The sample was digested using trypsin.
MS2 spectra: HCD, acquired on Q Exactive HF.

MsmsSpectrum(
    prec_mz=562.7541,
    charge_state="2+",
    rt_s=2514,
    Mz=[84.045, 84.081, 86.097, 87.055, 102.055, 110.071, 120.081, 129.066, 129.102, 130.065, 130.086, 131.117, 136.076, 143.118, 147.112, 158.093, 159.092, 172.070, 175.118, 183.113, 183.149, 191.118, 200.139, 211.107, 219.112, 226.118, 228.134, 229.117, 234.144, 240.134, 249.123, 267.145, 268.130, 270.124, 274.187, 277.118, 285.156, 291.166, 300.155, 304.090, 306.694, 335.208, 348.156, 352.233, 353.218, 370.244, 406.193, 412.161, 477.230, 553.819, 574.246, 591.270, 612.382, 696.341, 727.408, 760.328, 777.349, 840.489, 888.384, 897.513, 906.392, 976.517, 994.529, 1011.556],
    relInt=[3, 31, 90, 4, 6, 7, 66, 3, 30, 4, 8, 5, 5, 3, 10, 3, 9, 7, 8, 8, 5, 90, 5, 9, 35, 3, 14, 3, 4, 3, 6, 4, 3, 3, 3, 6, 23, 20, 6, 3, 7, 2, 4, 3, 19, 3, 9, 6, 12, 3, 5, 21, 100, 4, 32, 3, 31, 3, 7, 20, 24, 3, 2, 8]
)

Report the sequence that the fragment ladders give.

Precursor neutral mass is 1123.494 Da (m/z 562.7541, charge state 2+).

y ladder from the C-terminus, baseline water + proton = 19.018:
y1 147.112: +128.094 = K
y2 234.144: +87.032 = S
y3 291.166: +57.022 = G
y4 406.193: +115.027 = D
y5 477.230: +71.037 = A
y6 591.270: +114.040 = N
y7 777.349: +186.079 = W
y8 906.392: +129.043 = E
Spacing between the final y ion and MH+: 218.11 = possibly A + F

The b series goes from the N-terminus, and its starting value is a proton (1.007):
b2 219.112: +218.105 = possibly A + F
b3 348.156: +129.044 = E

Putting the steps together: {218.105}EWNADGSK. This is not a full sequence.

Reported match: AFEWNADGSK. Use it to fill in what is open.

218.105 Da is AF, whose residues add up to 218.106.
Its calculated mass is 1123.493 Da, and the precursor gives 1123.494.

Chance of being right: 0.99
Ion assignments:
- 191.12: a2
- 120.08: F immonium
- 219.11: b2
- 84.08: K-17 immonium
- 777.35: y7
- 129.10: y1-18
- 906.39: y8
- 591.27: y6
- 291.17: y3
- 477.23: y5
- 147.11: y1
- 159.09: W immonium
- 406.19: y4
- 130.09: y1-17
- 888.38: y8-18
- 249.12: internal FE-28
- 102.06: E immonium
- 277.12: internal FE
- 574.25: y6-17
- 87.06: N immonium
- 234.14: y2
- 348.16: b3
- 760.33: y7-17
- 84.05: E-18 immonium
Probably co-isolated: INGIDPQIVR (2+, m/z 562.82): y1 175.12, b2 228.13, y2 274.19, b3 285.16, y5 612.38, y6 727.41, y7 840.49, y8 897.51, y9 1011.56